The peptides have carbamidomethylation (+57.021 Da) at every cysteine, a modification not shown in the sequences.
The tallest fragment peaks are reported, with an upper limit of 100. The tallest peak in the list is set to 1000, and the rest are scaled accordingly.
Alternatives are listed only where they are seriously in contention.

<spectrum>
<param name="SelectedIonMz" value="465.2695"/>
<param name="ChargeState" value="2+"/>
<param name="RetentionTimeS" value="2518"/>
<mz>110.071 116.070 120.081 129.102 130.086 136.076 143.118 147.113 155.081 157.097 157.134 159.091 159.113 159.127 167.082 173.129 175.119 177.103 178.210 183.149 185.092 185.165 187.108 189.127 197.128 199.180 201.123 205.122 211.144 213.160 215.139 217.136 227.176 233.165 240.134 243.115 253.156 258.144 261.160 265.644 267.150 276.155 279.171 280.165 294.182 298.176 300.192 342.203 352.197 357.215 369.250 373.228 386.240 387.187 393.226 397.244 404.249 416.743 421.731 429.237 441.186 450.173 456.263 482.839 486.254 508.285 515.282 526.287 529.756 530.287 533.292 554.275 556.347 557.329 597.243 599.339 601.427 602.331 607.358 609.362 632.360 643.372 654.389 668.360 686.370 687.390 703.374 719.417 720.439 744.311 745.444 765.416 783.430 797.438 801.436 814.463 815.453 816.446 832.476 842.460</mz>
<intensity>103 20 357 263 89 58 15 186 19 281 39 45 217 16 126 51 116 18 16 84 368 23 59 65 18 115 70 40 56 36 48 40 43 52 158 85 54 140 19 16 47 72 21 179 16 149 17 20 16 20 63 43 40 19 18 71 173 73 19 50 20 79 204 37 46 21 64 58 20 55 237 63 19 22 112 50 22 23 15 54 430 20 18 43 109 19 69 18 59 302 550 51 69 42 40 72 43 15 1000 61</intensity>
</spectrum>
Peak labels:
  147.113 y1 +K
  276.155 y2 +E
  404.249 y3 +K
  533.292 y4 +E
  267.150 y4^2+
  632.360 y5 +V
  745.444 y6 +L
  373.228 y6^2+
  832.476 y7 +S
  416.743 y7^2+
  185.092 b2 +PS
  298.176 b3 +L
  397.244 b4 +V
  526.287 b5 +E
  783.430 b7 +KE
  129.102 y1-H2O
  130.086 y1-NH3
  258.144 y2-H2O
  386.240 y3-H2O
  515.282 y4-H2O
  814.463 y7-H2O
  815.453 y7-NH3
  167.082 b2-H2O
  280.165 b3-H2O
  765.416 b7-H2O
  157.097 a2
  369.250 a4
  456.263 parent-H2O^2+
  173.129 int SL-CO
  185.165 int LV-CO
  201.123 int SL
  213.160 int LV
  300.192 int SLV
  342.203 int LVE
  357.215 int VEK
  387.187 int EKE
  429.237 int SLVE
  486.254 int VEKE
  816.446 y7-NH3 M+1
Potential peptides:
  PSLVEKEK - near certain
Elemental formula: C41H72N10O14
Share of listed intensity explained: 61%
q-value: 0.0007
Order not shown by the fragments: none

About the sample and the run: Experimental condition: run type: standard; material: synthetic tryptic peptide pool. Spectra from Orbitrap Fusion ETD, fragmentation method HCD. No biological sample was used; the peptides were synthesised.